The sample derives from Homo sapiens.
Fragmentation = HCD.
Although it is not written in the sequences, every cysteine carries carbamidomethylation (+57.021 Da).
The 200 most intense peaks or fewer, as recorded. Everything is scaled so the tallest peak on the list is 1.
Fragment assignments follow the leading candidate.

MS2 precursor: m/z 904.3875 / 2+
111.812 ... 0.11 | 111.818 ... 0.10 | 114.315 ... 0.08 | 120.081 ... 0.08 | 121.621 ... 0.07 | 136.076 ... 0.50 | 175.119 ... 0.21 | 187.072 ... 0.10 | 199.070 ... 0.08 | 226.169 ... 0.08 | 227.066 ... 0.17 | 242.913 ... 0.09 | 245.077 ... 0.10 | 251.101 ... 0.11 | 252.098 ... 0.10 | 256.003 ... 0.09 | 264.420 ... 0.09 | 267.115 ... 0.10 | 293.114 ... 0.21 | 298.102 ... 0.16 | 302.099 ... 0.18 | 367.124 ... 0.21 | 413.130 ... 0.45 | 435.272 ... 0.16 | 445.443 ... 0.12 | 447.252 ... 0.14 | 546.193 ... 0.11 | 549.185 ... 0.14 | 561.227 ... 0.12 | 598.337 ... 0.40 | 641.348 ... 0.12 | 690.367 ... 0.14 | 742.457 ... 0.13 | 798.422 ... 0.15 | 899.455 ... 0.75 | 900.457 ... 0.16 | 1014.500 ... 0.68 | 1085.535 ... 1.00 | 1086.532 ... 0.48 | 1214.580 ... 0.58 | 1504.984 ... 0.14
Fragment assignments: 175.12 is y1 +R, 435.27 is y3 +FL, 598.34 is y4 +Y, 798.42 is y6 +AE, 899.46 is y7 +T, 1014.50 is y8 +D, 1085.54 is y9 +A, 1214.58 is y10 +E, 245.08 is b2 +ED, 227.07 is b2-H2O, 298.10 is b3-H2O, 413.13 is b4-H2O, 187.07 is int(DA), 293.11 is int(YE), 302.10 is int(DAD), 120.08 is F immonium, 136.08 is Y immonium, 900.46 is y7 M+1, 1086.53 is y9 M+1
Peptide: EDADYEADTAEYFLR
Probability correct: 0.99
Modifications: none; Share of listed intensity explained: 72%; Bonds covered: 9 of 14; Precursor neutral mass: 1806.760 Da; Order taken from the database: E1-D2, A3-Y5, A10-E11, F13-L14